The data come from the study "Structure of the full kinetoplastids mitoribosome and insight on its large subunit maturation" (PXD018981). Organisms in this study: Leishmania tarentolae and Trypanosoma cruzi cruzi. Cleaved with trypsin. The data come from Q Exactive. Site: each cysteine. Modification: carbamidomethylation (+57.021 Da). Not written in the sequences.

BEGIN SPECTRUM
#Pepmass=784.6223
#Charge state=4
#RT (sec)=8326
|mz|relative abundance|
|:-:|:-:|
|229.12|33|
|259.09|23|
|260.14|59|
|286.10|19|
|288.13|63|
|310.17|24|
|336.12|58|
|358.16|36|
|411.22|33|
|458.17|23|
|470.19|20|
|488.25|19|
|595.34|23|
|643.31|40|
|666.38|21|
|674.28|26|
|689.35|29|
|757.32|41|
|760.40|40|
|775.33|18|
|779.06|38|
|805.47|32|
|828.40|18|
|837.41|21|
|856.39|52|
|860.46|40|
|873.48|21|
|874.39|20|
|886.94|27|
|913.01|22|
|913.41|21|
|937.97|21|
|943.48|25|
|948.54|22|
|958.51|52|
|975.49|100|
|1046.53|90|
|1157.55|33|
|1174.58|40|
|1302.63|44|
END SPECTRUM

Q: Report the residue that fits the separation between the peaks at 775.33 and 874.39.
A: Here the gap is 99.06, a match for valine (V) with its residue mass of 99.07.

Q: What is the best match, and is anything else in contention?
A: TWEDAATVLDCTVEELQQAN[+0.9840]GHAALTYK
Confidence: very high

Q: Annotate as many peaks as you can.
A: y2+ (310.17) | y3+ (411.22) | y5+ (595.34) | y6+ (666.38) | y8+ (860.46) | y9+ (975.49) | y9++ (488.25) | y10+ (1046.53) | y11+ (1174.58) | y12+ (1302.63) | y15++ (837.41) | y16++ (886.94) | b2+ (288.13) | b6+ (674.28) | b7+ (775.33) | b8+ (874.39) | y11-NH3+ (1157.55) | y12-NH3++ (643.31) | y15-H2O++ (828.40) | b7-H2O+ (757.32) | b8-H2O+ (856.39) | a2+ (260.14) | int. LD (229.12) | int. EE (259.09) | int. VEE (358.16)

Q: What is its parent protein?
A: LysM domain-containing protein (C4B63_188g53, A0A2V2UPC4, Trypanosoma cruzi), residues 554 to 581; number of other genes with the same peptide: 2.

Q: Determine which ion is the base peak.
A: Ion: y9+. m/z: 975.49. Corresponds to the last 9 residues (NGHAALTYK), charge 1+.

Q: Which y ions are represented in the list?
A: y2, y3, y5, y6, y8, y9, y10, y11, y12, y15 and y16.